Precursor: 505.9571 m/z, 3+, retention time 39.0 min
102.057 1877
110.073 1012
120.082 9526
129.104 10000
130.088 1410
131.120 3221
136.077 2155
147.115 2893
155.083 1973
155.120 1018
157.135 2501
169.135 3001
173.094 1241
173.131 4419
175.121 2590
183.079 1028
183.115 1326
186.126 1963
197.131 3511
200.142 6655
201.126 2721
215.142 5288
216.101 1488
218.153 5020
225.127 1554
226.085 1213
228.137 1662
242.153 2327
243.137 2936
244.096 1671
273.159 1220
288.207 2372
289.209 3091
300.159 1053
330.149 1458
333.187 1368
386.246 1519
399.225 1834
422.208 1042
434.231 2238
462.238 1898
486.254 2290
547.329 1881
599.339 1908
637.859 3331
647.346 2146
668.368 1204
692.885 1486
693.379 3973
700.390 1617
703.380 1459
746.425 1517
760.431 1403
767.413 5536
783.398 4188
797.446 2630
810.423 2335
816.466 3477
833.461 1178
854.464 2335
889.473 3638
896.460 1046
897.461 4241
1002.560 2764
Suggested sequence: IQSGKIEINVTDAK (confident)
Modifications: none
Molecular formula: C65H114N18O23
Calculated mass: 1514.8304 Da
Precursor error: +12.5 ppm
Explained intensity: 35%
Bond coverage: 8 of 13
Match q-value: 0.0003
Protein: Aspartate--tRNA ligase (aspS, A0AB35G123)
Location: 88-101
Neutral mass: 1514.849 Da
Residues whose order the peaks leave open: I1-Q2, S3-K5, N9-V10, T11-D12
Identified fragments:
| m/z | ion |
|---|---|
| 102.06 | immonium E |
| 129.10 | y1-H2O |
| 130.09 | y1-NH3 |
| 147.12 | y1 |
| 200.14 | y2-H2O |
| 201.13 | y2-NH3 |
| 218.15 | y2 |
| 225.13 | b2-NH3 |
| 242.15 | b2 |
| 273.16 | int SGK |
| 386.25 | int SGKI |
| 434.23 | y4 |
| 637.86 | y12²⁺ |
| 647.35 | y6 |
| 692.89 | y13-H2O²⁺ |
| 693.38 | y13-NH3²⁺ |
| 760.43 | y7 |
| 889.47 | y8 |
| 1002.56 | y9 |

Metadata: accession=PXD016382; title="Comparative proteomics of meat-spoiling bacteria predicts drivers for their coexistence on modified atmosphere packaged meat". The sample: material: bacterial cells; medium: meat simulation medium; time: exponential growth phase. The sample was digested using trypsin. Acquired on Q Exactive HF-X with HCD.